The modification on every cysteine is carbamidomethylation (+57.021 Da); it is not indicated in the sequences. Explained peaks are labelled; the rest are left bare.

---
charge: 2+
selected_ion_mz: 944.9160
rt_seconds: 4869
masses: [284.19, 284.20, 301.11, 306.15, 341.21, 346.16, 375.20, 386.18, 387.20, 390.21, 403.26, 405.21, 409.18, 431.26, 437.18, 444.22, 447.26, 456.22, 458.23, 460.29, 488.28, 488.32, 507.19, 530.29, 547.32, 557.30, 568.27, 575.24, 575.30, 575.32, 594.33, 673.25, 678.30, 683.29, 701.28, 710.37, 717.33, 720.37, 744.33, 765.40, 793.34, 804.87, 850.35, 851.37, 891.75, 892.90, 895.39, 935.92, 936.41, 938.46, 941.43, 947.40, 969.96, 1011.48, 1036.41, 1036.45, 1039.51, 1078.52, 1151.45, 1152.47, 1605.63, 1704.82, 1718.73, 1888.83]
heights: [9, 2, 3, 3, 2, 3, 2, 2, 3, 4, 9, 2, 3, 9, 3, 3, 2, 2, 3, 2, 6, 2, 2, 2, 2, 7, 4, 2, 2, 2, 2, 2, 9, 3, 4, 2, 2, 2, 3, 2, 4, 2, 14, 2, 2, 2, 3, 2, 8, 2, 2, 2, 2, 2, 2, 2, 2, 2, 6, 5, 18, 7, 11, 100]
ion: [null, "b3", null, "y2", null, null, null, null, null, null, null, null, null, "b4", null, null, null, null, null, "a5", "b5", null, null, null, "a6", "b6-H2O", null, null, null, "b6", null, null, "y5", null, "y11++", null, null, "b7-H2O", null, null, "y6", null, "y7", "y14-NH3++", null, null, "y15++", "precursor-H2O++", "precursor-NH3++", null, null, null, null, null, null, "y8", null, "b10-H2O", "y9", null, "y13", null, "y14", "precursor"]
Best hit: VALFGSYDWGDGEWMR
How sure: 0.99
PTMs: none | Molecular formula: C87H117N21O25S | Precursor error: -4.0 ppm | Bond coverage: 12 of 15 | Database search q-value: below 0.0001

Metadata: Enzyme: trypsin.